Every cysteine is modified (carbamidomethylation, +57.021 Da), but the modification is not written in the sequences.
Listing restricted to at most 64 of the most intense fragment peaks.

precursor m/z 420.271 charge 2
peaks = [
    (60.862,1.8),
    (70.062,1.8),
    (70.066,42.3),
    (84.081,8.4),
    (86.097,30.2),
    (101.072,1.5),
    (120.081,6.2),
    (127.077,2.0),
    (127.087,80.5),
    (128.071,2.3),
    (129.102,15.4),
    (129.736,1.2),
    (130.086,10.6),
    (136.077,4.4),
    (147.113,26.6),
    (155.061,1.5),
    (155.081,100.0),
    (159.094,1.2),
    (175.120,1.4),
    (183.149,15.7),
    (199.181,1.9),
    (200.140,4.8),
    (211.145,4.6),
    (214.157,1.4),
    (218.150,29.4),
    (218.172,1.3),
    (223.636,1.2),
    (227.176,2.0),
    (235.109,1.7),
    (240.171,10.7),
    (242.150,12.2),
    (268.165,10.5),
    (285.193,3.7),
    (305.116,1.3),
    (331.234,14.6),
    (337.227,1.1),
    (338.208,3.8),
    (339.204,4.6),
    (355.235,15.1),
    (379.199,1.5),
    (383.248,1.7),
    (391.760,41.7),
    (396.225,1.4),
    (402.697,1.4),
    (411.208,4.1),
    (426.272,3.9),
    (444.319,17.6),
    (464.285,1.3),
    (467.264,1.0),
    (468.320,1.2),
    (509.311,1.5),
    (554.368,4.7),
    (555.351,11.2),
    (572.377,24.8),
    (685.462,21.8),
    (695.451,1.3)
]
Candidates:
1. GPIQLLAK (99%)
Chemical formula: C39H70N10O10
Intensity explained: 92%
Backbone bonds with an ion: 7 of 7
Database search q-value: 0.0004
Stretches of unproven order: none
Matched peaks: 155.08 b2 | 127.09 a2 | 70.07 imm(P) | 391.76 y7²⁺ | 86.10 imm(L/I) | 218.15 y2 | 147.11 y1 | 572.38 y5 | 685.46 y6 | 444.32 y4 | 183.15 internal-PI-CO | 129.10 y1-H2O | 355.24 internal-IQL | 331.23 y3 | 242.15 internal-IQ | 555.35 y5-NH3 | 240.17 a3 | 130.09 y1-NH3 | 268.17 b3 | 84.08 imm(K-NH3) | 200.14 y2-H2O | 211.15 internal-PI | 339.20 internal-PIQ | 426.27 internal-QLLA | 227.18 internal-LL | 199.18 internal-LL-CO | 383.25 y7-NH3²⁺ | 509.31 b5 | 379.20 b4-NH3 | 101.07 imm(Q) | 214.16 internal-IQ-CO | 396.23 b4 | 468.32 internal-IQLL

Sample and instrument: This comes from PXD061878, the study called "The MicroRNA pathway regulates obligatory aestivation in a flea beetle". Origin (species): Psylliodes chrysocephalus. Protease: trypsin. Acquisition details: instrument Q Exactive, fragmentation HCD.